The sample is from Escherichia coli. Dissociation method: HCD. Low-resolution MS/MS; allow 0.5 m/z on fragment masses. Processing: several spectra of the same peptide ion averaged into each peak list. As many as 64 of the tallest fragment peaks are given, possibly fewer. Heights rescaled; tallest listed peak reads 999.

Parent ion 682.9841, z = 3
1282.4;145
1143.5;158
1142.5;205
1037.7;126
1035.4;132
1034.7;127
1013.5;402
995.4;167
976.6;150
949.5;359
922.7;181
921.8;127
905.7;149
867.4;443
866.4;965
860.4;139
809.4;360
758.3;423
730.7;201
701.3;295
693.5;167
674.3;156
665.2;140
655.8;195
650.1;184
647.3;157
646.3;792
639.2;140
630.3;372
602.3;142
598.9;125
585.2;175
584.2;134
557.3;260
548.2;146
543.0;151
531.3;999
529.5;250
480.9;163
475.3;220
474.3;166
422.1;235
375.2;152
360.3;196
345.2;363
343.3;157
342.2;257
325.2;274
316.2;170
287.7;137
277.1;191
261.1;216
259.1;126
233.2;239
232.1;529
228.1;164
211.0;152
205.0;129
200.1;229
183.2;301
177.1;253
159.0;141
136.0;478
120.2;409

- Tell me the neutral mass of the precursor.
  The calculation (m/z − 1.00728) × 3 returns 2045.930 Da.

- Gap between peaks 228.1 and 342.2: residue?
  Taking the difference yields 114.1, in agreement with asparagine (N), residue mass 114.0.

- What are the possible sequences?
  QVNPYVGFEM(ox)GYDWLGR (very strong, 99%)

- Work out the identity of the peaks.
  F immonium 120.2; Y immonium 136.0; W immonium 159.0; a2 200.1; b2 228.1; y2 232.1; b3-NH3 325.2; b3 342.2; y3 345.2; y4 531.3; b5 602.3; y5 646.3; y5 13C 647.3; b6 or b12^2 701.3; b7 758.3; y6 809.4; y7 866.4; y7 13C 867.4; y8-H2O 995.4; y8 1013.5; y9 1142.5; y9 13C 1143.5

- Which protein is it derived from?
  Outer membrane protein A (ompA, P0A910), residues 65 to 81.

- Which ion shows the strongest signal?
  m/z 531.3 is due to y4, that is, the last 4 residues (WLGR), charge 1+.

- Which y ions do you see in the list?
  y2, y3, y4, y5, y6, y7, y8 and y9.

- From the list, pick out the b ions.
  b2, b3, b5 and b7.